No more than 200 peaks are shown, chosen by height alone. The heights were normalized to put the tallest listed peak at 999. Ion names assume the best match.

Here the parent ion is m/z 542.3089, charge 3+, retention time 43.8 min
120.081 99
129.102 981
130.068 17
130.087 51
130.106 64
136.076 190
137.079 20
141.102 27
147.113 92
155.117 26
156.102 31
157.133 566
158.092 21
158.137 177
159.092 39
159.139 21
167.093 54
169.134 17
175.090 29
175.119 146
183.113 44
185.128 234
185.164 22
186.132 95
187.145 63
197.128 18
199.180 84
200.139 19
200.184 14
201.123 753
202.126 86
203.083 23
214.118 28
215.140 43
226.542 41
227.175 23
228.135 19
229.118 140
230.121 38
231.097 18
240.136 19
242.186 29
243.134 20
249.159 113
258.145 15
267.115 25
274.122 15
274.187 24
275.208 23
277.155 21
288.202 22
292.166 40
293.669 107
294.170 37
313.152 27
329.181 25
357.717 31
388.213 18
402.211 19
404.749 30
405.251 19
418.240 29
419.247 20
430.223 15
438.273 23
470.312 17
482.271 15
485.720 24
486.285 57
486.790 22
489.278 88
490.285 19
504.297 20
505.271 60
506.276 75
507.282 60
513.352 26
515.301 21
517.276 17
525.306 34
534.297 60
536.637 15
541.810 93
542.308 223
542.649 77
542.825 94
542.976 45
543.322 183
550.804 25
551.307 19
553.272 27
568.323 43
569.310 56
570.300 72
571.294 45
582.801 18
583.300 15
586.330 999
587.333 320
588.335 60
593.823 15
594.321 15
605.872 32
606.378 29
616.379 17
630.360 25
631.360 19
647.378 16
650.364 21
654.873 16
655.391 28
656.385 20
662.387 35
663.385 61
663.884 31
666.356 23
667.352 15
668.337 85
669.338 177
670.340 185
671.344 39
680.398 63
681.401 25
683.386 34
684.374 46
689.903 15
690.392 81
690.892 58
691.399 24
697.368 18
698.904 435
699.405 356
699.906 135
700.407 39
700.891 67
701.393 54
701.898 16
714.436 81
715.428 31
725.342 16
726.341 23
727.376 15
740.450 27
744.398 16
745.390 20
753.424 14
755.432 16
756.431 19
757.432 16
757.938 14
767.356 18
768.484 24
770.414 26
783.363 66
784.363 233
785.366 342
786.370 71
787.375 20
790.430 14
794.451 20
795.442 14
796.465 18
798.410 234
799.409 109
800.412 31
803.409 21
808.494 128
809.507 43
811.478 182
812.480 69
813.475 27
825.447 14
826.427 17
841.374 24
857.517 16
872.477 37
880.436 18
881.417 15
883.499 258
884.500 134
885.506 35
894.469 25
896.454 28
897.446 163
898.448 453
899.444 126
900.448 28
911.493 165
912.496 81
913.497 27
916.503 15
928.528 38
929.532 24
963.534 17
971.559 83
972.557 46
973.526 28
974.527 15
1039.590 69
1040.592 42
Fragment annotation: y1 +R = 175.119 | y2 +V = 274.187 | y4 +SQ = 489.278 | y5 +P = 586.330 | y5 2+ = 293.669 | y6 2+ +K = 357.717 | y10 2+ = 605.872 | y11 2+ +D = 663.385 | y12 2+ +A = 698.904 | b2 +DI = 229.118 | b7 = 798.410 | b8 +I = 911.493 | b9 +K = 1039.590 | y1-NH3 = 158.092 | y5-H2O = 568.323 | y11-NH3 2+ = 654.873 | y12-H2O 2+ = 689.903 | y12-NH3 2+ = 690.392 | b5-H2O = 553.272 | b6-H2O = 666.356 | b8-NH3 = 894.469 | a2 = 201.123 | a7 = 770.414 | a8 = 883.499 | precursor-NH3 3+ = 536.637 | precursor 3+ = 542.308 | internal PSQ = 313.152 | a2 M+1 = 202.126 | b2 M+1 = 230.121 | y5 2+ M+1 = 294.170 | y4 M+1 = 490.285 | y5 M+1 = 587.333 | y5 M+2 = 588.335 | y10 2+ M+1 = 606.378 | y11 2+ M+1 = 663.884 | y12-NH3 2+ M+1 = 690.892 | y12-NH3 2+ M+2 = 691.399 | y12 2+ M+1 = 699.405 | y12 2+ M+2 = 699.906 | y12 2+ M+3 = 700.407 | b7 M+1 = 799.409 | b7 M+2 = 800.412 | a8 M+1 = 884.500 | a8 M+2 = 885.506 | b8 M+1 = 912.496 | b8 M+2 = 913.497 | b9 M+1 = 1040.592
Top hit: DIADRLNIKPSQVR (0.99)
Formula: C69H121N23O22 | Bond coverage: 9 of 13 | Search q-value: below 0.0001 | Protein: Redox-sensing transcriptional repressor Rex (rex, H9UBS4) | Location: 33-46 | Protein's organism: Fervidobacterium pennivorans | Observed mass: 1623.905 Da | Termini: one end was not made by the enzyme | Residues whose order the peaks leave open: D1-I2, R5-N7, S11-Q12

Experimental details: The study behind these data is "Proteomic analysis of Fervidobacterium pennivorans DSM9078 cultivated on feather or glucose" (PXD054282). In terms of species, the sample is from Fervidobacterium pennivorans DSM 9078. Sample details: strain: DSM 9078; genome: CP003260. Protease for the digest: trypsin. Spectra from Orbitrap Exploris 480.